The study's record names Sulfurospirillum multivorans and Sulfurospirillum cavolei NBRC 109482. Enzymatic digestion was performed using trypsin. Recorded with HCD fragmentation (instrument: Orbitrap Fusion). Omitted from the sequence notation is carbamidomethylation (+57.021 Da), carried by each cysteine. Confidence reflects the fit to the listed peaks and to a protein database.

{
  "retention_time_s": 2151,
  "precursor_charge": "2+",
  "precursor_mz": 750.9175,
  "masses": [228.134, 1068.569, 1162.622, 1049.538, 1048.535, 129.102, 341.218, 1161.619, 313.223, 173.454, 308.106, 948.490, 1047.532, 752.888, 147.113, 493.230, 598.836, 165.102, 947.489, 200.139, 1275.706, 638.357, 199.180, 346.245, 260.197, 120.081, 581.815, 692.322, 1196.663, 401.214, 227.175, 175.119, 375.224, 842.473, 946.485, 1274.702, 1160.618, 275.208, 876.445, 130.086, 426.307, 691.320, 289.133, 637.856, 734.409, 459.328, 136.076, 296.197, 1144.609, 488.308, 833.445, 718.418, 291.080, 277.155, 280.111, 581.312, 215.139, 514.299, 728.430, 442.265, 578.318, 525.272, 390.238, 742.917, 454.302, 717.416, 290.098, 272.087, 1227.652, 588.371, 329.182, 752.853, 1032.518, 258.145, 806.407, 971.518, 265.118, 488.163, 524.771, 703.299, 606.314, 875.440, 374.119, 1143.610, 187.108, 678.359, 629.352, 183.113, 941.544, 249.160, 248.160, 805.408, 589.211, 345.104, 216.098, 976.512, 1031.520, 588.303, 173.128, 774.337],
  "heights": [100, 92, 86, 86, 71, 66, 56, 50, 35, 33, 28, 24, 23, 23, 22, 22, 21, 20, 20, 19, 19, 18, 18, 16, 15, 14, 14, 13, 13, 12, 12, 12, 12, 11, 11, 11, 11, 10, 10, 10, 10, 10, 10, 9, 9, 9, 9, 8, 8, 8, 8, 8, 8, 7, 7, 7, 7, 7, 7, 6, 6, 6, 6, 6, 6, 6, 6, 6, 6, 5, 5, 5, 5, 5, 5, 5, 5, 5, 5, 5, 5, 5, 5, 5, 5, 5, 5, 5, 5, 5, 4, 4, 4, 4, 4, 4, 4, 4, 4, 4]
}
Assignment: GGIILTNDEEIAKK, 70% or GGIILTNDEELAKK, 30%
Mass alone cannot separate the I and L versions.
Annotated peaks under the best match: [(129.10, "y1-H2O+"), (130.09, "y1-NH3+"), (147.11, "y1+"), (200.14, "a3+"), (228.13, "b3+"), (275.21, "y2+"), (313.22, "a4+"), (329.18, "int(LTN)"), (341.22, "b4+"), (346.25, "y3+"), (374.12, "int(DEE)"), (426.31, "a5+"), (442.27, "int(ILTN)"), (454.30, "b5+"), (459.33, "y4+"), (488.16, "int(NDEE)"), (588.37, "y5+"), (717.42, "y6+"), (946.49, "y8+"), (1047.53, "y9+"), (1160.62, "y10+")]